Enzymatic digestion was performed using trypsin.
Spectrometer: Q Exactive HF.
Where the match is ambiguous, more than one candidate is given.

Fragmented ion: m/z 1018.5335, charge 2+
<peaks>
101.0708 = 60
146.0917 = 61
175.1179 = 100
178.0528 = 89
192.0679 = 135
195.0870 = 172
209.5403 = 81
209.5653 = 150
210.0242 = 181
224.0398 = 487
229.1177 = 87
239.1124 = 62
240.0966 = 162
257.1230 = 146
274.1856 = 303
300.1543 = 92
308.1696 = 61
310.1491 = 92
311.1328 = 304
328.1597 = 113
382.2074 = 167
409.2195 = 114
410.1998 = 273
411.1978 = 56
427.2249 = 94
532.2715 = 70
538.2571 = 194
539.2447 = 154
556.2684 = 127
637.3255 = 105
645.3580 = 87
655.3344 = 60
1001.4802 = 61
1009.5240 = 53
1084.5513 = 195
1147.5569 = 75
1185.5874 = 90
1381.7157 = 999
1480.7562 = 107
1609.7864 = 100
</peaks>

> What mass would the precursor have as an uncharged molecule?
First m/z − 1.00728, then × 2: 2035.052 Da.

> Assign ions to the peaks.
175.1179 is y1 +R; 274.1856 is y2 +V; 1084.5513 is y9; 1185.5874 is y10 +T; 1381.7157 is y12 +PV; 257.1230 is b2 +QQ; 328.1597 is b3 +A; 427.2249 is b4 +V; 556.2684 is b5 +E; 655.3344 is b6 +V; 239.1124 is b2-H2O; 240.0966 is b2-NH3; 310.1491 is b3-H2O; 311.1328 is b3-NH3; 409.2195 is b4-H2O; 410.1998 is b4-NH3; 538.2571 is b5-H2O; 539.2447 is b5-NH3; 637.3255 is b6-H2O; 101.0708 is a1; 1009.5240 is prec-H2O(2+); 229.1177 is internal VE; 300.1543 is internal AVE

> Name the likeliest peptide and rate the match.
1. QQAVEVPVTPINQWGDVR	0.99

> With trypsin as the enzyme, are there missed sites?
No.